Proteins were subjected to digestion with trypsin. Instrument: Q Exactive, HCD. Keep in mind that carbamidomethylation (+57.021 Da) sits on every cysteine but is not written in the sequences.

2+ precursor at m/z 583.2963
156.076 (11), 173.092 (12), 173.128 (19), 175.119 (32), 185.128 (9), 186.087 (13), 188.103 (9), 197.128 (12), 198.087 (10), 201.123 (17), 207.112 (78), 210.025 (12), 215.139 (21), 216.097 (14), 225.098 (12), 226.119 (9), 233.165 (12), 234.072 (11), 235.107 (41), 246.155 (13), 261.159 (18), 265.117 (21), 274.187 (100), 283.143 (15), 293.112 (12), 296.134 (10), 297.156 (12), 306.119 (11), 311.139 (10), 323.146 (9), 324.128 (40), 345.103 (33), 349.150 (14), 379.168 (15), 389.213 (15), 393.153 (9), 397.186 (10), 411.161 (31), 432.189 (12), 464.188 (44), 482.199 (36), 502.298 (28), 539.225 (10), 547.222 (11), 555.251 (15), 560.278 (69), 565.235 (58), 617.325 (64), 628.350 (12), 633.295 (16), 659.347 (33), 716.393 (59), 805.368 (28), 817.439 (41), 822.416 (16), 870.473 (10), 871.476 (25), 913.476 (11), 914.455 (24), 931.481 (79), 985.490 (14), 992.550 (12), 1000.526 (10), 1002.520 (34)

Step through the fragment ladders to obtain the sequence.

At charge 2+, a precursor m/z of 583.2963 gives a neutral mass of 1164.578 Da.

Reading the y ions from the C-terminus, with water plus a proton (19.018) as the start:
y1 175.119: +156.101 = R
y2 274.187: +99.068 = V
y3 389.213: +115.026 = D
y4 502.298: +113.085 = L/I
y5 617.325: +115.027 = D
y6 716.393: +99.068 = V
y7 817.439: +101.046 = T
y8 931.481: +114.042 = N
y9 1002.520: +71.039 = A
The gap from the last y ion to the whole peptide (MH+) is 163.07, which corresponds to Y

b series, reading in from the N-terminus, initial value a proton (1.007):
b2 235.107: +234.100 = tentatively A + Y, or F + S, or H + P, order unknown
b3 349.150: +114.043 = N

Answer: the peptide is YANTVDLDVR, with calculated mass 1164.578 Da. Note that the steps do not separate L from I.

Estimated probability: 0.99
Annotation: [(173.128, "int. TV-CO"), (175.119, "y1"), (186.087, "int. AN"), (188.103, "int. NT-CO"), (198.087, "int. NT-H2O"), (201.123, "int. TV"), (207.112, "a2"), (216.097, "int. NT"), (235.107, "b2"), (274.187, "y2"), (349.150, "b3"), (389.213, "y3"), (432.189, "b4-H2O"), (502.298, "y4"), (617.325, "y5"), (716.393, "y6"), (817.439, "y7"), (913.476, "y8-H2O"), (914.455, "y8-NH3"), (931.481, "y8"), (985.490, "y9-NH3"), (1002.520, "y9")]